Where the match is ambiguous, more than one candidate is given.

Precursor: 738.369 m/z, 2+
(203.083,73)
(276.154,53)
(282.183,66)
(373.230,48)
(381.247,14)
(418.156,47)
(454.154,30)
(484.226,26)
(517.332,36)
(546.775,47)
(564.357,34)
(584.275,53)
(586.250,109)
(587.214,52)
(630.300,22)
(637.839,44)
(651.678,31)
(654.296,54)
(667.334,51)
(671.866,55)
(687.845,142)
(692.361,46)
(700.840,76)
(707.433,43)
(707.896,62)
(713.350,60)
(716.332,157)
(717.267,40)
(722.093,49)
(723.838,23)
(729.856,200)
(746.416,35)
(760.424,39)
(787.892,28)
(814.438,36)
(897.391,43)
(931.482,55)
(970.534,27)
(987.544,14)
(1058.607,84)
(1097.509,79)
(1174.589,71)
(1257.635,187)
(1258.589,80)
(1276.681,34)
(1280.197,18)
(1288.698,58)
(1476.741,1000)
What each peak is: y2 +EK at 276.154, y4 +IK at 517.332, y6 +NE at 760.424, y8 +NL at 987.544, y11^2+ +TDA at 637.839, b4 at 418.156, b7 +ANL at 716.332, y8-NH3 at 970.534, y11-NH3 at 1257.635, precursor-NH3^2+ at 729.856
Best match: NSTDANLNEIKEK (99%)
Modified residues: none; Chemical formula: C60H102N18O25; Bond coverage: 6 of 12; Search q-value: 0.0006; Source protein: TonB-dependent Receptor Plug Domain (SAMN05444388_11584, A0A1M5V145); Position in protein: 313-325; Measured neutral mass: 1474.723 Da

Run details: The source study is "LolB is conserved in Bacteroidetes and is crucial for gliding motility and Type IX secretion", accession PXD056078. Biological source: Flavobacterium johnsoniae. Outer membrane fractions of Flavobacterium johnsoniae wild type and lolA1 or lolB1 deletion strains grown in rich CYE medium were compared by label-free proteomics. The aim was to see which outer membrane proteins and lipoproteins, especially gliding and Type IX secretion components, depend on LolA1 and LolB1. Protease: trypsin. MS used: timsTOF Pro.